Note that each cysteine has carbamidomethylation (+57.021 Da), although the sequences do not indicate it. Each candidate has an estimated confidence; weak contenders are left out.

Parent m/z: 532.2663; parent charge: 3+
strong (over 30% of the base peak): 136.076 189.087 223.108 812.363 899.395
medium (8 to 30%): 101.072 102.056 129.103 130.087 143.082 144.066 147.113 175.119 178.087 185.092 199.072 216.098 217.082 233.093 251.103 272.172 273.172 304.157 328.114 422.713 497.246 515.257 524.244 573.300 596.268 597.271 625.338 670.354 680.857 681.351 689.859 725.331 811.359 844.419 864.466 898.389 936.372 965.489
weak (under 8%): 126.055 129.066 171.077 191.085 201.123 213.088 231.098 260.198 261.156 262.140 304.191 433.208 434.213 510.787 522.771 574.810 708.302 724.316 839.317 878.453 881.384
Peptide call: DTETQRPPPPNTNK, 99%
PTMs: none
Precursor mass error: +1.5 ppm
Cleavages seen: 9 of 13
Protein match: Ribosome quality control complex subunit NEMF (NEMF, A0A8V0Z307)
Taxon: Gallus gallus
Measured neutral mass: 1593.777 Da
Order not fixed by the main ion series: D1-T2, P10-T12
What each peak is: {"y1": 147.113, "y2": 261.156, "y5": 573.300, "y6": 670.354, "y8": 864.466, "y9²⁺": 510.787, "y10²⁺": 574.810, "y11²⁺": 625.338, "y12²⁺": 689.859, "b2": 217.082, "y1-H2O": 129.103, "y1-NH3": 130.087, "y12-H2O²⁺": 680.857, "y12-NH3²⁺": 681.351, "b2-H2O": 199.072, "b3-H2O": 328.114, "b7-NH3": 811.359, "a2": 189.087, "int ETQR": 515.257, "int PPNTN": 524.244, "immonium Q": 101.072, "immonium E": 102.056}

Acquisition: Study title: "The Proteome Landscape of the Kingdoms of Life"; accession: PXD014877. Sample details: organism: Gallus gallus; fraction: high-pH fraction 7. Protease used: trypsin. Note that the data were acquired on Q Exactive with HCD fragmentation.